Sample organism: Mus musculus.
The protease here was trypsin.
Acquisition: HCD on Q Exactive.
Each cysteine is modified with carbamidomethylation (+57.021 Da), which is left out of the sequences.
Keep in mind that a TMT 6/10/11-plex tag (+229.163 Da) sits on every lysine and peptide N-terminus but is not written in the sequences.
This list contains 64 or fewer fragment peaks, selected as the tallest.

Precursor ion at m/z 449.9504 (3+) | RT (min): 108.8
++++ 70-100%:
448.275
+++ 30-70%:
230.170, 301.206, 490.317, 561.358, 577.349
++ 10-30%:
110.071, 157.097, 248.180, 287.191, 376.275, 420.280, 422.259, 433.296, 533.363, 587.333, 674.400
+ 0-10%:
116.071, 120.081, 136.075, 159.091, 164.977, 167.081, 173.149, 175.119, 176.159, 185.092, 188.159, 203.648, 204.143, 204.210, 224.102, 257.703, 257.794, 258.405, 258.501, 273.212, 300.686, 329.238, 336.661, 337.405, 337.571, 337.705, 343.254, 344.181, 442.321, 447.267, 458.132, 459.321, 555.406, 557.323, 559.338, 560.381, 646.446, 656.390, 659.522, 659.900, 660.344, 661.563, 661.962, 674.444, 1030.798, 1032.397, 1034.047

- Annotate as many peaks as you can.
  {"376.28": "y1", "433.30": "y2", "490.32": "y3", "577.35": "y4", "674.40": "y5", "337.71": "y5^2", "301.21": "b1", "448.28": "b2", "561.36": "b3", "674.44": "b4", "559.34": "y4-H2O", "656.39": "y5-H2O", "273.21": "a1", "420.28": "a2", "533.36": "a3", "646.45": "a4", "157.10": "internal PS-CO", "167.08": "internal PS-H2O", "185.09": "internal PS", "120.08": "imm. F", "230.17": "tag ion"}

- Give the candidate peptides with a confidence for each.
  AFILPSGGK
Estimated confidence: 0.99

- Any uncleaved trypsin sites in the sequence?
  The peptide contains none.

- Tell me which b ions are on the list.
  b1, b2, b3 and b4.

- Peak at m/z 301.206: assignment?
  Identity of m/z 301.206: b1 - the first residue (A), charge 1+.

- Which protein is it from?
  Corrinoid adenosyltransferase MMAB (Mmab, Q9D273), residues 163 to 171.